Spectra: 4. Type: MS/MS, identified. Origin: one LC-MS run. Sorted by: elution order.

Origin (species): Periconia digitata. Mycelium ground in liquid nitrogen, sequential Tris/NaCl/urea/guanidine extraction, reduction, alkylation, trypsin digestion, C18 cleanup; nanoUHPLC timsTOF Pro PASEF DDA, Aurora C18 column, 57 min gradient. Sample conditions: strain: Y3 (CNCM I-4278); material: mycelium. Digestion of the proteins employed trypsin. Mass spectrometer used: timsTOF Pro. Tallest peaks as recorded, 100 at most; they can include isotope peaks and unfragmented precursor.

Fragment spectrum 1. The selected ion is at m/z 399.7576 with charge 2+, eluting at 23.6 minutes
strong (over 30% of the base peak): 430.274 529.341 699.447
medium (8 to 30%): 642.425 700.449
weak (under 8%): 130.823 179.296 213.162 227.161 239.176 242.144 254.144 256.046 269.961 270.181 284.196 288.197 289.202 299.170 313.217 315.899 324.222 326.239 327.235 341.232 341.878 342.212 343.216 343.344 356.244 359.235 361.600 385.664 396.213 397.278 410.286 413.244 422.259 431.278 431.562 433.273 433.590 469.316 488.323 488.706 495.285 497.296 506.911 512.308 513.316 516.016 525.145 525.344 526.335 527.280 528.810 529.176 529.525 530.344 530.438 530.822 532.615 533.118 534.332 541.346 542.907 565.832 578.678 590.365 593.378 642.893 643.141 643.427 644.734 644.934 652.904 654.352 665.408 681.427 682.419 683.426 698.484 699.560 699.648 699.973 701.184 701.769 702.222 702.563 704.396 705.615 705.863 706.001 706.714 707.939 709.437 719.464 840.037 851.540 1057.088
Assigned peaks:
288.197 → y2
359.235 → y3
430.274 → y4
529.341 → y5
642.425 → y6
699.447 → y7
270.181 → b3
342.212 → y3-NH3
413.244 → y4-NH3
682.419 → y7-NH3
284.196 → internal LVA
289.202 → y2 13C
343.216 → y3-NH3 13C
431.278 → y4 13C
530.344 → y5 13C
643.427 → y6 13C
683.426 → y7-NH3 13C
Candidate peptides:
1. VGLVAALR (99%)
Mods: none
Molecular formula: C36H67N11O9
Precursor mass error: -14.6 ppm
Backbone bonds with an ion: 6 of 7
Source protein: Phosphoacetylglucosamine mutase (PDIGIT_LOCUS13418, A0A9W4UTV1)
Taxon: Periconia digitata

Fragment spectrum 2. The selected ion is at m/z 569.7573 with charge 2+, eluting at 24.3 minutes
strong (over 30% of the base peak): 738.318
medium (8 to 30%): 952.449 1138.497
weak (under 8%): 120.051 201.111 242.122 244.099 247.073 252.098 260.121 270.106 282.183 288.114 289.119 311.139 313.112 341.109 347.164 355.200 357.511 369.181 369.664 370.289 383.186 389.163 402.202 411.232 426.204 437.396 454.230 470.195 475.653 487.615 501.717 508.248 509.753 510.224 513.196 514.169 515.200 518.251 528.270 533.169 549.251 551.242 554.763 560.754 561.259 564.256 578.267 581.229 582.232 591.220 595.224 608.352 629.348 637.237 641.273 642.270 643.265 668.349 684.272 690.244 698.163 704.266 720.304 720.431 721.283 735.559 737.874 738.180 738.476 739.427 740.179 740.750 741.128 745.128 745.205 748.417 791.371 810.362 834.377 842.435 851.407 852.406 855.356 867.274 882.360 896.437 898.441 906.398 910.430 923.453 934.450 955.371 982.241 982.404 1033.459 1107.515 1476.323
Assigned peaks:
347.164 → y3
510.224 → y4
641.273 → y5
738.318 → y6
369.664 → y6++
851.407 → y7
426.204 → y7++
952.449 → y8
288.114 → b3
720.304 → y6-H2O
721.283 → y6-NH3
834.377 → y7-NH3
934.450 → y8-H2O
270.106 → b3-H2O
383.186 → b4-H2O
260.121 → a3
560.754 → p-H2O++
289.119 → b3 13C
852.406 → y7 13C
Candidate peptides:
1. DATLPMYGDR (99%)
Mods: none
Molecular formula: C48H75N13O17S
Precursor mass error: -10.9 ppm
Backbone bonds with an ion: 6 of 9
Source protein: Mitochondrial integral membrane protein (PDIGIT_LOCUS1789, A0A9W4U5G9)
Taxon: Periconia digitata

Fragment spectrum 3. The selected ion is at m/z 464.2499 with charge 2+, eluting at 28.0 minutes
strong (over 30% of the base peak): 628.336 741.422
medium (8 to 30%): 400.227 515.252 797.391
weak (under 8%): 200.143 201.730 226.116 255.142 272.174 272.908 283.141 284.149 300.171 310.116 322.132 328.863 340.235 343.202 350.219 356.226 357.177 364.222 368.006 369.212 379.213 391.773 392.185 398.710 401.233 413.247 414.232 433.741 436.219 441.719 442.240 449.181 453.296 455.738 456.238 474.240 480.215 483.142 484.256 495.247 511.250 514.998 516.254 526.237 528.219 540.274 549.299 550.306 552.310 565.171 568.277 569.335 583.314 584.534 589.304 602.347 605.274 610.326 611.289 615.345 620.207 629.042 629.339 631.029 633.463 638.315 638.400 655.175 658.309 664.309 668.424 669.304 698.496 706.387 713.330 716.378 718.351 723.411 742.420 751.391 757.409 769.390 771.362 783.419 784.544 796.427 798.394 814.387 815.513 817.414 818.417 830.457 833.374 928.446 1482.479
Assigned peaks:
272.174 → y2
343.202 → y3
400.227 → y4
515.252 → y5
628.336 → y6
741.422 → y7
300.171 → b2
413.247 → b3
255.142 → y2-NH3
610.326 → y6-H2O
723.411 → y7-H2O
638.315 → b6-H2O
455.738 → p-NH3++
226.116 → internal GAP
357.177 → internal IDGA
401.233 → y4 13C
516.254 → y5 13C
629.339 → y6 13C
742.420 → y7 13C
Candidate peptides:
1. WLIDGAPR (99%)
Mods: none
Molecular formula: C43H66N12O11
Precursor mass error: -13.1 ppm
Backbone bonds with an ion: 6 of 7
Source protein: Glycogen [starch] synthase (PDIGIT_LOCUS2589, A0A9W4U5D1)
Taxon: Periconia digitata

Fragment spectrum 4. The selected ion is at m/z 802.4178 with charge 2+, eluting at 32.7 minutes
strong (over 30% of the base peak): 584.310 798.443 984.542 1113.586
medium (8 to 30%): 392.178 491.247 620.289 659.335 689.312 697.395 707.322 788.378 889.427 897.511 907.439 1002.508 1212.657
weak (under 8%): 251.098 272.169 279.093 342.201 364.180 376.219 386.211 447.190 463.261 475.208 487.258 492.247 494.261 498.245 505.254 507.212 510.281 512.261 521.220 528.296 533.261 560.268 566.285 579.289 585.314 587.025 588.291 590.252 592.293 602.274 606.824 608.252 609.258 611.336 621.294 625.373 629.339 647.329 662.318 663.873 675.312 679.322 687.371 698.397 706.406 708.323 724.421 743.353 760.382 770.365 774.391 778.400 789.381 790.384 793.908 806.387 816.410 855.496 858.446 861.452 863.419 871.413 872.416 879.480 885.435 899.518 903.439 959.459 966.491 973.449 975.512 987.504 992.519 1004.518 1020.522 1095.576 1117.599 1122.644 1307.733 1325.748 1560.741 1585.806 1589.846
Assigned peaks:
272.169 → y2
386.211 → y3
487.258 → y4
584.310 → y5
697.395 → y6
798.443 → y7
897.511 → y8
984.542 → y9
1113.586 → y10
1212.657 → y11
606.824 → y11++
1325.748 → y12
279.093 → b2
392.178 → b3
491.247 → b4
620.289 → b5
707.322 → b6
806.387 → b7
907.439 → b8
1020.522 → b9
1095.576 → y10-H2O
1307.733 → y12-H2O
602.274 → b5-H2O
689.312 → b6-H2O
788.378 → b7-H2O
889.427 → b8-H2O
1002.508 → b9-H2O
251.098 → a2
364.180 → a3
592.293 → a5
679.322 → a6
992.519 → a9
793.908 → p-NH3++
342.201 → internal LVE
376.219 → internal YLV
492.247 → b4 13C
585.314 → y5 13C
621.294 → b5 13C
698.397 → y6 13C
708.323 → b6 13C
789.381 → b7-H2O 13C
790.384 → b7-H2O 13C2
Candidate peptides:
1. DYLVESVTIPTNPR (99%)
Mods: none
Molecular formula: C71H114N18O24
Precursor mass error: -2.7 ppm
Backbone bonds with an ion: 11 of 13
Source protein: RRM domain-containing protein (PDIGIT_LOCUS10049, A0A9W4UMH0)
Taxon: Periconia digitata